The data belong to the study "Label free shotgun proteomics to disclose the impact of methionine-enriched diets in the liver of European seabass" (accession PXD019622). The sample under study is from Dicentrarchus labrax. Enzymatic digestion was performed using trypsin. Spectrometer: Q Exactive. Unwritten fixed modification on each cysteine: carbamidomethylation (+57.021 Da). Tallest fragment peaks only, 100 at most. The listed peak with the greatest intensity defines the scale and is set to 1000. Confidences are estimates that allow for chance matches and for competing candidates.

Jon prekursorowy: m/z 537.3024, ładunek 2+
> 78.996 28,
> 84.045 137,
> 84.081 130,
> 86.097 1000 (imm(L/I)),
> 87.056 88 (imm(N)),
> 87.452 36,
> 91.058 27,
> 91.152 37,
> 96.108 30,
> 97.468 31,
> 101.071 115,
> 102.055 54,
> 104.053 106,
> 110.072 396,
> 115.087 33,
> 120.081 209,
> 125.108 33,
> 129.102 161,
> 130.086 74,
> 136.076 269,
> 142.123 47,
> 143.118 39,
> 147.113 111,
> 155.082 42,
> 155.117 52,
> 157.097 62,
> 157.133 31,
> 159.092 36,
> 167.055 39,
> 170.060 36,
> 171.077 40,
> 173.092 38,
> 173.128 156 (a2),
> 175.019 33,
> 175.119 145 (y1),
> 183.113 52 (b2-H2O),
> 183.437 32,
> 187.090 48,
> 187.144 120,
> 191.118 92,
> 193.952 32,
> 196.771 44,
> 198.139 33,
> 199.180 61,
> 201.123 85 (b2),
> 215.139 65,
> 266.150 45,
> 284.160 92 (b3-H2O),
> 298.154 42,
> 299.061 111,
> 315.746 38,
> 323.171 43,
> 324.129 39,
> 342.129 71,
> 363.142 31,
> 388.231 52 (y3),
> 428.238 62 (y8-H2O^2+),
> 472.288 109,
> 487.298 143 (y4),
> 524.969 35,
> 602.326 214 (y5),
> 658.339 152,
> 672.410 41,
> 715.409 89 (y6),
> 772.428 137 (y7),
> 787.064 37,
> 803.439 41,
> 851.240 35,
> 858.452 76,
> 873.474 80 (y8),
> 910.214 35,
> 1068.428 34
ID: LSTGLDVNVR - 99%
Mods: none
Formula: C45H80N14O16
Error: +2.4 ppm
Share of listed intensity explained: 37%
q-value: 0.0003
From protein: Ubiquitin carboxyl-terminal hydrolase (mindy1, A0A8P4GN74)
Stretches of unproven order: L1-S2, N8-V9